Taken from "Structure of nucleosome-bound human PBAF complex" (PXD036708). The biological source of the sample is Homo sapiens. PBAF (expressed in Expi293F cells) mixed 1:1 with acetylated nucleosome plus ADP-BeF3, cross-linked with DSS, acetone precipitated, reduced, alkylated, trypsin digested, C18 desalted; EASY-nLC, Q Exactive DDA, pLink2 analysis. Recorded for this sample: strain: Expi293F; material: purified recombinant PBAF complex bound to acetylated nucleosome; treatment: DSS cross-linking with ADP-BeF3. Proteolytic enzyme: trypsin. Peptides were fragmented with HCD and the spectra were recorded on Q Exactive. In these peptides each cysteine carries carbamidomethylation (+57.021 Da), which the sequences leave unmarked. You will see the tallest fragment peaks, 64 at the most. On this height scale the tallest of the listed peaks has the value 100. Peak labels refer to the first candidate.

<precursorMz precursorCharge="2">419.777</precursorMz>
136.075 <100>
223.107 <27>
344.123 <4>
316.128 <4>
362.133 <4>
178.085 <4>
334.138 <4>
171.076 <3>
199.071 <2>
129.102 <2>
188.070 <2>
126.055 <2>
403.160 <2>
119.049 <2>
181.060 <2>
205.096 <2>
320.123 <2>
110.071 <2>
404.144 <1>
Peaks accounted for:
- 129.102: y1-H2O
- 110.071: immonium H
Proposed peptides: {"SLHLLKK": "uncertain, 60%", "something unlisted": "uncertain, 40%"}
Observed mass: 837.539 Da